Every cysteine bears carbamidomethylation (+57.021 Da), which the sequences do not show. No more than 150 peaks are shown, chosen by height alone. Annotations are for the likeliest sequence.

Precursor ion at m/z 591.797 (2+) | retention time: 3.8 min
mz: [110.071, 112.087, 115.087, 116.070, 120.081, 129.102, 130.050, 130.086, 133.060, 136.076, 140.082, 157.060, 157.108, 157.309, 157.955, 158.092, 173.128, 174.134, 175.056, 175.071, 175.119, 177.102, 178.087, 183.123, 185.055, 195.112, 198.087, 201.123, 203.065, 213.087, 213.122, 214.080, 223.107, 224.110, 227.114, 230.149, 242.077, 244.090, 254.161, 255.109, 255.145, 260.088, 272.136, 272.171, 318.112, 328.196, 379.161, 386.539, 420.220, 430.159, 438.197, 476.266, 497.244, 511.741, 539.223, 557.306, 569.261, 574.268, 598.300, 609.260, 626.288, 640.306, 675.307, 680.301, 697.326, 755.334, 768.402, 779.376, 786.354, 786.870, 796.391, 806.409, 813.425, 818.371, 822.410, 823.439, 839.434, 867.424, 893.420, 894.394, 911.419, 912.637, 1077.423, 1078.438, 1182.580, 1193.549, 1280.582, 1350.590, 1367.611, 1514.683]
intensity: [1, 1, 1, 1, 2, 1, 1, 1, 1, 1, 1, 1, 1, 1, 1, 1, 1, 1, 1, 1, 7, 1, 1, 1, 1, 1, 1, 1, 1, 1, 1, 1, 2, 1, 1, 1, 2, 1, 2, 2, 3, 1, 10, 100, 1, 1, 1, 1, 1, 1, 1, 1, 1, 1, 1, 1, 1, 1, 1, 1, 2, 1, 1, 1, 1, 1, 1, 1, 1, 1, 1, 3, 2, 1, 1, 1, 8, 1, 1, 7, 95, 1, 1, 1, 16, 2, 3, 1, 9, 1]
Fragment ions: y2 272.171, b9 911.419, parent 1182.580, b2 272.136, y1 175.119, b9-NH3 894.394, y2-NH3 255.145, b6 626.288, y2-H2O 254.161, b2-NH3 255.109, y1-H2O 157.108, b8 796.391, y1-NH3 158.092, immonium R-NH3 112.087, a8 768.402, b6-NH3 609.260, DP internal 213.087, y5 557.306, b7-NH3 680.301, b7 697.326, b5 497.244
Candidate peptides:
* RDPAGEAVDPR (strong, 90%)
Elemental formula: C48H79N17O18
Bonds covered: 7 of 10
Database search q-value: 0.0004
Observed mass: 1181.579 Da
Stretches of unproven order: R1-D2, P3-G5

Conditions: Cleaved with trypsin. Source instrument: Orbitrap Fusion Lumos.